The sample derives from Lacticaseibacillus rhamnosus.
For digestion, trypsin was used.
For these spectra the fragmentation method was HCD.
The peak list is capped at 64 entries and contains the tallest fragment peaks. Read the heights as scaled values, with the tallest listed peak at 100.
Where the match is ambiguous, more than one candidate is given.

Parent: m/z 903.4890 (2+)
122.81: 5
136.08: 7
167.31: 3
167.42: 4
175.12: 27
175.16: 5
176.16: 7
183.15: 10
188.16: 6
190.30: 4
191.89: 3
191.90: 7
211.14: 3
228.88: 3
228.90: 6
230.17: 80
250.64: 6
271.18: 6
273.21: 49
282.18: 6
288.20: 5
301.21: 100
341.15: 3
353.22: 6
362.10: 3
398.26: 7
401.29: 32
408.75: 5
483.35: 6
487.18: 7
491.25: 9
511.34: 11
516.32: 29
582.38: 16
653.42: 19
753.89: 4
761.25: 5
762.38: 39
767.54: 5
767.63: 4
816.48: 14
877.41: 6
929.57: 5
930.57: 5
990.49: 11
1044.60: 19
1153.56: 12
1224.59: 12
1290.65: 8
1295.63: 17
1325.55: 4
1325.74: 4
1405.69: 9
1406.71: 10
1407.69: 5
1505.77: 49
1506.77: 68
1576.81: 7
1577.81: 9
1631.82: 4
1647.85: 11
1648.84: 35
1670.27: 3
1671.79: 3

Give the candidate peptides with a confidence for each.
(tmt)-APIAAYLDMDDIIR (prob. 0.99)

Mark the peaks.
136.08 immonium Y, 175.12 y1, 183.15 int PI-CO, 211.14 int PI, 230.17 whole tag, 271.18 y2-NH3, 273.21 a1, 282.18 int PIA, 288.20 y2, 301.21 b1, 353.22 int PIAA, 362.10 int DMD, 398.26 b2, 401.29 y3, 483.35 a3, 511.34 b3, 516.32 y4, 582.38 b4, 653.42 b5, 762.38 y6, 816.48 b6, 877.41 y7, 929.57 b7, 930.57 b7 iso1, 990.49 y8, 1044.60 b8, 1153.56 y9, 1224.59 y10, 1290.65 b10, 1295.63 y11, 1405.69 b11, 1505.77 y13, 1506.77 y13 iso1

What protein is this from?
Pyruvate carboxylase (CYJ91_02640, A0AAP8J2V9), residues 55 to 68 (shared; other genes: 3).

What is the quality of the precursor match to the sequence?
The calculated m/z is 903.4871, so the error is +2.1 ppm.

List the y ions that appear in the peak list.
y1, y2, y3, y4, y6, y7, y8, y9, y10, y11 and y13.

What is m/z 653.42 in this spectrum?
At m/z 653.42: b5, corresponding to the first 5 residues (APIAA), charge 1+.